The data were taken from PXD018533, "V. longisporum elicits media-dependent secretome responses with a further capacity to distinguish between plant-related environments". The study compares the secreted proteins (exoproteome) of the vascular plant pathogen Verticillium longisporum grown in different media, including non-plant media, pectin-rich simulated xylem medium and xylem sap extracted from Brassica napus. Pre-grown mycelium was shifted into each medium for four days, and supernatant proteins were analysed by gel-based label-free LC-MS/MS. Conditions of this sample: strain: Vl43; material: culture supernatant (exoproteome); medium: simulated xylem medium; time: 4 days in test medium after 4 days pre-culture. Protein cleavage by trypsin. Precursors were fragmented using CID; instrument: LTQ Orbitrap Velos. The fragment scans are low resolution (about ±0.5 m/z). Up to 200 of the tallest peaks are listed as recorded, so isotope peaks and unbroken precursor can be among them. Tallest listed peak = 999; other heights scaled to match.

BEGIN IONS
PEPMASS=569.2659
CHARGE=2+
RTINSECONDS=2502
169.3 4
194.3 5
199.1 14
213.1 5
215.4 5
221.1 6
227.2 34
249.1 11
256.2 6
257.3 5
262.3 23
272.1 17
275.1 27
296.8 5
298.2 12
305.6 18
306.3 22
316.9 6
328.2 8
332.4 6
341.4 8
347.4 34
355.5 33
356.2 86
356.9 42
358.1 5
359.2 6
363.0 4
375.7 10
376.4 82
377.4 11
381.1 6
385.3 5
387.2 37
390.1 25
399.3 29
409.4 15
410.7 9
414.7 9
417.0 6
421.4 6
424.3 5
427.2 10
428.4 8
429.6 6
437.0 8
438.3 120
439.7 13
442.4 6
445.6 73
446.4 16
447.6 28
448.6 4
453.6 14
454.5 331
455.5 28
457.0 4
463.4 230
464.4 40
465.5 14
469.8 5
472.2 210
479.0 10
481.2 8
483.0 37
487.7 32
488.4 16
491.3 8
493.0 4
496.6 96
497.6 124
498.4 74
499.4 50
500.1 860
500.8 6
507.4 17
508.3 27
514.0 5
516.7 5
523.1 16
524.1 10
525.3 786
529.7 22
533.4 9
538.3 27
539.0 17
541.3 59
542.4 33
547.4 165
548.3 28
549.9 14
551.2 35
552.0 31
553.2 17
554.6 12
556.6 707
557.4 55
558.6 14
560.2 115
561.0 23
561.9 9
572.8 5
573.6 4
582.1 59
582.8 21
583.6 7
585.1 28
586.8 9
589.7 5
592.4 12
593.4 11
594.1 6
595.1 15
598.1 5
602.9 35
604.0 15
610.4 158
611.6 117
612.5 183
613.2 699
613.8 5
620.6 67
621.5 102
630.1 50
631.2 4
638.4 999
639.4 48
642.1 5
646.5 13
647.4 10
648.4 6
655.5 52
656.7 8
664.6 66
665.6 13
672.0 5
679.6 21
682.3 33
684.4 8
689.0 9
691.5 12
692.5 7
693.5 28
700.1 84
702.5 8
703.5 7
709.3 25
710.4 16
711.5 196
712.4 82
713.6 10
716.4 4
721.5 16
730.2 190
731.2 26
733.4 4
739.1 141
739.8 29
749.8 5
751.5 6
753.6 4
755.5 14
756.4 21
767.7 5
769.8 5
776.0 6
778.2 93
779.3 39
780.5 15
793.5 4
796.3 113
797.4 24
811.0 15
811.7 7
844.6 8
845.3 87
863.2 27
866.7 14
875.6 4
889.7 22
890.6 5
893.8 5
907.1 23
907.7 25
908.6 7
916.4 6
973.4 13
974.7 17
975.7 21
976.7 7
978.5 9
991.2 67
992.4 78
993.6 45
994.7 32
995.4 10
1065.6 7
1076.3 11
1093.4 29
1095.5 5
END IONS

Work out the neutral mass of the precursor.
1136.517 Da [(m/z − 1.00728) × 2].

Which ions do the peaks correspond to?
275.1,y2+ +QK
438.3,y3+ +Y
525.3,y4+ +S
638.4,y5+ +L
376.4,y6++ +I
387.2,b3+ +C[Pyro-carbamidomethyl]QD
500.1,b4+ +I
613.2,b5+ +L
700.1,b6+ +S
863.2,b7+ +Y
991.2,b8+ +Q
682.3,b6-H2O+
845.3,b7-H2O+
472.2,a4+
560.2,precursor-H2O++
639.4,y5+ iso1

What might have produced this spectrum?
1. C[Pyro-carbamidomethyl]QDILSYQK	90%

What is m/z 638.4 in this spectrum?
That peak, m/z 638.4, is y5+: the last 5 residues (LSYQK), charge 1+.

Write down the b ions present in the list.
b3, b4, b5, b6, b7 and b8.

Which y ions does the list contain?
y2, y3, y4, y5 and y6.

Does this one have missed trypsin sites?
Zero missed sites.